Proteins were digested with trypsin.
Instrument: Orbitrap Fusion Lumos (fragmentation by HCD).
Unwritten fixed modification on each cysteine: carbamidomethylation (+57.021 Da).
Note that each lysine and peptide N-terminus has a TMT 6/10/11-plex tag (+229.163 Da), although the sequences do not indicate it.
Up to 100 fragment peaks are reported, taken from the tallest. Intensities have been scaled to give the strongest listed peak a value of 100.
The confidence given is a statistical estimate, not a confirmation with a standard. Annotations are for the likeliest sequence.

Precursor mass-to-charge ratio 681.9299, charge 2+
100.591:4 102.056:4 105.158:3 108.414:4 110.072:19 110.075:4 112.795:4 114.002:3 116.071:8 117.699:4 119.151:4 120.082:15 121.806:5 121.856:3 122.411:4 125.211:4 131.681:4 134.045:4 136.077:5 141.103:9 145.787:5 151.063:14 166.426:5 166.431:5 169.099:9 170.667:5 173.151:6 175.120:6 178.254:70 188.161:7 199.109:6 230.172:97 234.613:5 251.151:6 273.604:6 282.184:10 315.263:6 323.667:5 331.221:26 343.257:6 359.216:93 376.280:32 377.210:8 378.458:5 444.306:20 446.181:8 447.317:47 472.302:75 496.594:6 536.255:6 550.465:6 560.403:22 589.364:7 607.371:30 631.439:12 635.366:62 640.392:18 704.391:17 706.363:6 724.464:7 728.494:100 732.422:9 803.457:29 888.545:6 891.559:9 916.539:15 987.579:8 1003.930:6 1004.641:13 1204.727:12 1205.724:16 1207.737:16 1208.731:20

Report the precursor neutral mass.
1361.845 Da. Working: subtract the proton mass 1.00728 from the m/z, then multiply by 2.

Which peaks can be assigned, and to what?
m/z 376.280: y1
m/z 447.317: y2
m/z 560.403: y3
m/z 631.439: y4
m/z 728.494: y5
m/z 891.559: y6
m/z 1004.641: y7
m/z 359.216: b1
m/z 472.302: b2
m/z 635.366: b3
m/z 732.422: b4
m/z 803.457: b5
m/z 916.539: b6
m/z 987.579: b7
m/z 331.221: a1
m/z 444.306: a2
m/z 607.371: a3
m/z 888.545: a6
m/z 141.103: int PA-CO
m/z 169.099: int PA
m/z 282.184: int PAI
m/z 102.056: imm. E
m/z 136.077: imm. Y
m/z 230.172: tag ion

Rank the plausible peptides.
- ELYPAIAK: 99%

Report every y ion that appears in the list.
y1, y2, y3, y4, y5, y6 and y7.

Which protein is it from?
Stage 0 sporulation protein A homolog (Dhaf_3021, B8FZY3), residues 193 to 200.

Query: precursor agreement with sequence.
Expected m/z 681.9235; deviation +9.4 ppm.